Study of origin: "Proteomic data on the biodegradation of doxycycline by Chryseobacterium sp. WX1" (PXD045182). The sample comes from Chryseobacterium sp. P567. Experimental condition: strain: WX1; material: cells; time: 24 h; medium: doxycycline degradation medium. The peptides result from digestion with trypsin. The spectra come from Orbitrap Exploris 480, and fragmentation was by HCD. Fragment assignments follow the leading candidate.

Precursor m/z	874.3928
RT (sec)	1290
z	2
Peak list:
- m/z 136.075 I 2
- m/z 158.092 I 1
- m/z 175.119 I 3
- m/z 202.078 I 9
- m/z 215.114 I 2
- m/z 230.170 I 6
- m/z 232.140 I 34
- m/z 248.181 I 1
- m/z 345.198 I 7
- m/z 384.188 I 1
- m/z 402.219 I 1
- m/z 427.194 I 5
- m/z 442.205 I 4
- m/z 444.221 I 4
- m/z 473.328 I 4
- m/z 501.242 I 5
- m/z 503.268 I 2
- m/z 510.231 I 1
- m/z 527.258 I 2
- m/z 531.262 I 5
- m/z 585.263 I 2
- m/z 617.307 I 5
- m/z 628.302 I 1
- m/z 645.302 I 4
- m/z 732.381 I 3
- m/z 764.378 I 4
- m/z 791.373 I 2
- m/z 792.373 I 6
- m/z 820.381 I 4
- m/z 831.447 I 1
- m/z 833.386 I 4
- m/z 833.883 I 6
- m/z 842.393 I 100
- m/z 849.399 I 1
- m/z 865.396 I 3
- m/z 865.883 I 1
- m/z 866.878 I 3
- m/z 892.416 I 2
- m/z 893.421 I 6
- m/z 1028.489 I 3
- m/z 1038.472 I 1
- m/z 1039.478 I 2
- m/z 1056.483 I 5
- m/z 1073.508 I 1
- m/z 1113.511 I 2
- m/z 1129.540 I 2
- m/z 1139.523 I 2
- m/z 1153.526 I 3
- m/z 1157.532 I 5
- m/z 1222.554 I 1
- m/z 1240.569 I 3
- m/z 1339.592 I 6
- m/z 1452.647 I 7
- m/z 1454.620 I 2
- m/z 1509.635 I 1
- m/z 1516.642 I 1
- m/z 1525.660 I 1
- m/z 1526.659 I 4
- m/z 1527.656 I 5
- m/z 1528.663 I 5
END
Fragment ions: 842.393 [p-CH4SO²⁺]; 232.140 [y2]; 1452.647 [b11-CH4SO]; 345.198 [b1]; 893.421 [b6]; 230.170 [intact tag]; 792.373 [b5]; 1339.592 [y12-CH4SO]; 531.262 [b3]; 1157.532 [b8]; 1056.483 [b7]; 427.194 [y4-NH3]; 617.307 [a4]; 645.302 [b4]; 764.378 [a5]; 444.221 [y4]; 865.396 [p-H2O²⁺]; 1240.569 [b9-CH4SO]; 1153.526 [y10-CH4SO]; 175.119 [y1]; 1028.489 [a7]; 892.416 [y8-CH4SO]; 1039.478 [y9-CH4SO]; 503.268 [a3]; 1139.523 [b8-H2O]; 215.114 [y2-NH3]; 791.373 [y7-CH4SO]; 527.258 [y5-CH4SO]; 136.075 [immonium Y]; 1129.540 [a8]; 402.219 [b2]; 158.092 [y1-NH3]; 865.883 [p-NH3²⁺]; 628.302 [y6-CH4SO]; 1038.472 [b7-H2O]; 1516.642 [b11]
First choice: (tmt)-DGENFTYTM(ox)PDGR
Estimated confidence: high
Modified residues: a TMT 6/10/11-plex tag on the N-terminus and oxidation on M9; Intensity explained: 77%; Backbone bonds with an ion: 11 of 12; Source protein: Activator of HSP90 ATPase (EU348_05360, A0A411DJV3); Location: 77-89; Observed mass: 1746.771 Da; Order not fixed by the main ion series: P10-D11